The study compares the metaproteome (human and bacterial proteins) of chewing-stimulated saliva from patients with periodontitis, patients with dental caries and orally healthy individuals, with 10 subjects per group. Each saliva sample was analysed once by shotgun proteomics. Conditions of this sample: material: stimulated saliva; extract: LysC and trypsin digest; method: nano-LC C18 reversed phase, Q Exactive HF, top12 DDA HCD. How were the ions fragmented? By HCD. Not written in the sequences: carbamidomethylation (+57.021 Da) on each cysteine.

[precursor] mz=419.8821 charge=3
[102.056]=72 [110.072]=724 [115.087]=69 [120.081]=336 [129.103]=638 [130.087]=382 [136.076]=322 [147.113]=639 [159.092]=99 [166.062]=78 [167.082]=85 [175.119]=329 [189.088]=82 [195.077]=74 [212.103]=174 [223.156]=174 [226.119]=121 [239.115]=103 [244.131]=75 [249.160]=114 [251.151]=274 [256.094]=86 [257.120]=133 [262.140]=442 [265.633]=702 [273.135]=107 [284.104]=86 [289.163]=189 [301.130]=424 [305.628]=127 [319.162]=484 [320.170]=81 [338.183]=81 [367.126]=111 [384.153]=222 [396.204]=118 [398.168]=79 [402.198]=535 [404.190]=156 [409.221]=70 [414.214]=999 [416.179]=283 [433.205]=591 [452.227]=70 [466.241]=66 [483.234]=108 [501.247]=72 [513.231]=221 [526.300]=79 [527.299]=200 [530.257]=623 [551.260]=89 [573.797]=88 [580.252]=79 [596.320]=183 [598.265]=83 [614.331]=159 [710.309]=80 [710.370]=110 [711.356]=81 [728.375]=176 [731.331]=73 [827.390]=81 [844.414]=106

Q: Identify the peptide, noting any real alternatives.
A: LYHISNPNGDK
Posterior probability: 0.99

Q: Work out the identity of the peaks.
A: {"y1": 147.113, "y2": 262.140, "y3": 319.162, "y4": 433.205, "y5": 530.257, "y5++": 265.633, "y7": 731.331, "y8": 844.414, "b3": 414.214, "b4": 527.299, "b5": 614.331, "b6": 728.375, "y1-H2O": 129.103, "y1-NH3": 130.087, "y2-H2O": 244.131, "y4-NH3": 416.179, "y5-NH3": 513.231, "y5-NH3++": 257.120, "y8-NH3": 827.390, "b3-H2O": 396.204, "b5-H2O": 596.320, "b6-H2O": 710.370, "a2": 249.160, "int. NP": 212.103, "int. HI-CO": 223.156, "int. HI": 251.151, "int. YH-CO": 273.135, "int. YH": 301.130, "int. HIS-H2O": 320.170, "int. HIS": 338.183, "int. PNGD": 384.153, "int. HISN": 452.227, "int. YHIS": 501.247, "immonium H": 110.072, "immonium Y": 136.076}

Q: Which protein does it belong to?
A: Actin-related protein 2/3 complex subunit 2 (ARPC2, O15144), residues 42 to 52.